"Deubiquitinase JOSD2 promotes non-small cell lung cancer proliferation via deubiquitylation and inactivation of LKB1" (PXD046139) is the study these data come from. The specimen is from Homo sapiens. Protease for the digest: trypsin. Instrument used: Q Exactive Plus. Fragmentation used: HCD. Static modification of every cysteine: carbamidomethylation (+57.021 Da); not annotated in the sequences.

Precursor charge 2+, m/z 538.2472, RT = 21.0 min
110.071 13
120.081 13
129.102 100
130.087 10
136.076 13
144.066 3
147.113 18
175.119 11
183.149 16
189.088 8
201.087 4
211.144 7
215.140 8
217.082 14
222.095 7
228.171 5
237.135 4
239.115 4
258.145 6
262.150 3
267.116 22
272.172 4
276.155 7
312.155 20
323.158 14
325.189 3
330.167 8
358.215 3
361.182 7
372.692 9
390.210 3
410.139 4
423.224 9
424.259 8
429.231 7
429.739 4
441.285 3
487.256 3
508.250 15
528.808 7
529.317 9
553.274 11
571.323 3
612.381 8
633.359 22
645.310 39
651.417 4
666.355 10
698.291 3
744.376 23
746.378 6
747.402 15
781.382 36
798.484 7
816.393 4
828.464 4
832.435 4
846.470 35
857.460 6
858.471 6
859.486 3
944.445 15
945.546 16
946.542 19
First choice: MYDLYQSR
Confidence: 0.99
Alternative assignments: none
Mods: none; Molecular formula: C47H70N12O15S; Intensity explained: 18%; Backbone bonds with an ion: 7 of 7; Protein: Cleavage and polyadenylation specificity factor subunit 2 (CPSF2, Q9P2I0); Residues: 98-105; Taxon: Homo sapiens; Neutral mass: 1074.480 Da; Order not fixed by the main ion series: none
Peaks accounted for:
| m/z | ion |
|---|---|
| 175.119 | y1 |
| 262.150 | y2 |
| 390.210 | y3 |
| 553.274 | y4 |
| 666.355 | y5 |
| 781.382 | y6 |
| 944.445 | y7 |
| 410.139 | b3 |
| 267.116 | a2 |
| 136.076 | Imm-Y |